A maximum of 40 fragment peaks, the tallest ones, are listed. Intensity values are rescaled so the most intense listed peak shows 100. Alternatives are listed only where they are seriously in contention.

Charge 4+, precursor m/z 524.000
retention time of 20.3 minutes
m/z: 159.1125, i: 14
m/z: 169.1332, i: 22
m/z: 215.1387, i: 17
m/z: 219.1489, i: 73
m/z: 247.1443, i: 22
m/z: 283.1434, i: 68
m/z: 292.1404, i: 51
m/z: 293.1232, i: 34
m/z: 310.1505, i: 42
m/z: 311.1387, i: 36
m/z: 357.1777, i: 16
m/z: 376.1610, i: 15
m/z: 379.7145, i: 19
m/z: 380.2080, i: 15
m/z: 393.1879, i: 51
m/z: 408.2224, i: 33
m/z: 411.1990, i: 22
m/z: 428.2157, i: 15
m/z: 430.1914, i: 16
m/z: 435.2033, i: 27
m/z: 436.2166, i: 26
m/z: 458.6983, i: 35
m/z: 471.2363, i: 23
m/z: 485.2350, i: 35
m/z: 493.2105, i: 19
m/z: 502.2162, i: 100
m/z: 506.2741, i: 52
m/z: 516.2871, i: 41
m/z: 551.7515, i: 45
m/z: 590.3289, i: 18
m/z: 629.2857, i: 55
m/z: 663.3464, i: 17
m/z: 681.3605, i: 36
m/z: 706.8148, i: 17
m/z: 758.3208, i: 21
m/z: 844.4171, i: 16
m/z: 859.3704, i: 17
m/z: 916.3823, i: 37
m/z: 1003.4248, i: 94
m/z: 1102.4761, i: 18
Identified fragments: 219.1489: int FV-CO; 247.1443: int FV; 283.1434: int YF-CO; 311.1387: int YF; 357.1777: b3; 428.2157: b4; 430.1914: y7^2; 435.2033: y3; 458.6983: y8^2; 485.2350: b5; 493.2105: y9-H2O^2; 502.2162: y9^2; 551.7515: y10^2; 629.2857: y5; 663.3464: b7-H2O; 681.3605: b7; 706.8148: y12^2; 758.3208: y6; 844.4171: b8; 859.3704: y7; 916.3823: y8; 1003.4248: y9; 1102.4761: y10
Best candidate: LDQAGPVYFVSGTEGHC(cam)QK [high, 99%]
Molecular formula: C91H137N25O30S | Monoisotopic mass: 2091.9684 Da | Matched intensity: 63% | Bonds covered: 12 of 18 | Source protein: Early nodulin-like protein 15 (ENODL15, Q9SZ51) | Residues: 101-119 | Observed mass: 2091.971 Da | Residues whose order the peaks leave open: L1-Q3, P6-V7, G15-H16, C17-K19

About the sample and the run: Apoplastic fluid or o-chlorophenol-extracted culture medium proteins (or gel pieces) reduced with TCEP, alkylated, Lys-C/trypsin digested, C18 desalted; flagellin digests extracted without trypsin. Nano-LC C18, Q Exactive DDA, HCD top10. The sample: organism: Arabidopsis thaliana; strain: Columbia; material: native 2D gel piece of submerged culture medium; genotype: wild type; medium: B5 liquid medium with 1% sucrose; extract: in-gel Lys-C/trypsin digest. Enzymatic digestion was performed using trypsin. Run on Q Exactive, fragmented with HCD.